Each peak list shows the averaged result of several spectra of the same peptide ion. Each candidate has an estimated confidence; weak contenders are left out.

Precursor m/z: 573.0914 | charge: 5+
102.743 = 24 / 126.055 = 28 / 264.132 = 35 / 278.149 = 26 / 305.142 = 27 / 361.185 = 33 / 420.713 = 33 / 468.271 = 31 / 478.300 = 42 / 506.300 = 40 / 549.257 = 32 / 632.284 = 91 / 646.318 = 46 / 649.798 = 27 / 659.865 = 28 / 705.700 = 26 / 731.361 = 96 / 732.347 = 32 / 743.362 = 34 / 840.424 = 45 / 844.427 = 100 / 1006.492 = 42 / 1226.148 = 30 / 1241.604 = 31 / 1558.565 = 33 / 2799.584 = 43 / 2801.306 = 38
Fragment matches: 549.26 y5, 646.32 y6 +P, 743.36 y7 +P, 840.42 y8 +P, 420.71 y8(2+), 649.80 y12(2+), 305.14 b1 +(+144.10)-C(+57.02), 632.28 b4 +PTE, 731.36 b5 +V, 844.43 b6 +L, 1006.49 y10-H3PO4, 506.30 internal-PPTPL
Possible sequences:
1) (+144.10)-C(+57.02)PTEVLLTPPTPLPPPS(+79.97)PPPASTDR (prob. 90%)
Molecular formula: C122[13C]3H202N30[15N]O41PS
Share of listed intensity explained: 56%

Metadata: The sample material stems from Mus musculus. Peptide fragmentation: HCD.